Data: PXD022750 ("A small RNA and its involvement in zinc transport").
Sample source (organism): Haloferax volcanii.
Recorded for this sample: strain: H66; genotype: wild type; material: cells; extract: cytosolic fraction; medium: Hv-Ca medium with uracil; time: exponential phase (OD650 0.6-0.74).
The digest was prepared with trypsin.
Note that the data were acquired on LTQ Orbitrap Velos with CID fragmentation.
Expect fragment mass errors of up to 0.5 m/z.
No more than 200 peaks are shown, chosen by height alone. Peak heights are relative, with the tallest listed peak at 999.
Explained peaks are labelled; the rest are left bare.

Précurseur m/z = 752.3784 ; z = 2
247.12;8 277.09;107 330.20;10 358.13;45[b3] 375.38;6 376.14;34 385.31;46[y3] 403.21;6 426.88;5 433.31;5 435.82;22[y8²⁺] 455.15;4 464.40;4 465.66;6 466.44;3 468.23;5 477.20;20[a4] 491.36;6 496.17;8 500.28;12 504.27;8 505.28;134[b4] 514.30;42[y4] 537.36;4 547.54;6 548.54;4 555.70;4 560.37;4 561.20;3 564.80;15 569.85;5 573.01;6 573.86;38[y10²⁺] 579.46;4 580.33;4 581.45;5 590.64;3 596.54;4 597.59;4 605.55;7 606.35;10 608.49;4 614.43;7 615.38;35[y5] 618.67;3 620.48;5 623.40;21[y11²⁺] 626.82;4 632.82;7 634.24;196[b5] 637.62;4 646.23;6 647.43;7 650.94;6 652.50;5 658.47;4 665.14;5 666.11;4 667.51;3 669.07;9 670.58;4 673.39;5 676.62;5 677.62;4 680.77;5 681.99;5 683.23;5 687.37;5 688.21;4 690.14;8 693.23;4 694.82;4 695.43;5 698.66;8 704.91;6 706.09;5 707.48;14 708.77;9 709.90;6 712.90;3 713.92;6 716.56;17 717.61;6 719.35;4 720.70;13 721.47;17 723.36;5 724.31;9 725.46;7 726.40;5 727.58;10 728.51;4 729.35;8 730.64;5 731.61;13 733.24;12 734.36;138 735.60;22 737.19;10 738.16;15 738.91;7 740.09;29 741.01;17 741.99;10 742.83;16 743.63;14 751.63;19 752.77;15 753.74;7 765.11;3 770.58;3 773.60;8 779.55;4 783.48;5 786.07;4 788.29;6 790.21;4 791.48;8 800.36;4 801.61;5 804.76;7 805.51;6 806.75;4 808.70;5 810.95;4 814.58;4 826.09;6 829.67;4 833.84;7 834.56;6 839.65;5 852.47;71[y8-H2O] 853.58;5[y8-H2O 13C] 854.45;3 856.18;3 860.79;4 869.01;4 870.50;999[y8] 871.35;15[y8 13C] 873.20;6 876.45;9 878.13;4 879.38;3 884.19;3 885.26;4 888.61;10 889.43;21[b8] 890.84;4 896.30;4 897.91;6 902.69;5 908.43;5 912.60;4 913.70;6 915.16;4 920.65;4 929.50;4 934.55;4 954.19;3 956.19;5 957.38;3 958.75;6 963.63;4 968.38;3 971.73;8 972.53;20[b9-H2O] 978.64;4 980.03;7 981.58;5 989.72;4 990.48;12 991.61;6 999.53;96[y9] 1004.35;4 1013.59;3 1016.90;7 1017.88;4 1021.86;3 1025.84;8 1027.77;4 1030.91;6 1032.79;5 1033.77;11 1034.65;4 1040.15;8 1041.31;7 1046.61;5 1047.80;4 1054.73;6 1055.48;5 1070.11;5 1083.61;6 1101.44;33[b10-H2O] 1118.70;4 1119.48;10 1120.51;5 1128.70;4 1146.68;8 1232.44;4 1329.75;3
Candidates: {"[-17.0265]-QFVFEPGTTEPLR": "firm, 99%"}
Molecular formula: C70H102N16O21
Bond coverage: 7 of 12
Measured neutral mass: 1502.742 Da